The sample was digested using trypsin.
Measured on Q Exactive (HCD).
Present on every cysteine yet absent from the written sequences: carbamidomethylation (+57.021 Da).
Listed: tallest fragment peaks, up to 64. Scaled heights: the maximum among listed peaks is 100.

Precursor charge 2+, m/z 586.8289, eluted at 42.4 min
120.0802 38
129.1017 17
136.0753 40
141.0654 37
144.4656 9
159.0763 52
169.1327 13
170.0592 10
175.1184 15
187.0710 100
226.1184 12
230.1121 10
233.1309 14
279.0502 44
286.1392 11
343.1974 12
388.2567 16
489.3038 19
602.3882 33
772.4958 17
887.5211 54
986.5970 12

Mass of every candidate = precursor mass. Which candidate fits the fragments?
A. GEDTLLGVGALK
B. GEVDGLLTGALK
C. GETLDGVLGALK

The peptide is GEVDGLLTGALK (B).

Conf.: firm
Labelled peaks:
ion	m/z
y1-H2O	129.1017
a2	159.0763
b2	187.0710
TGA internal	230.1121
b3	286.1392
LTGA internal	343.1974
y4	388.2567
y5	489.3038
y6	602.3882
y8	772.4958
y9	887.5211
y10	986.5970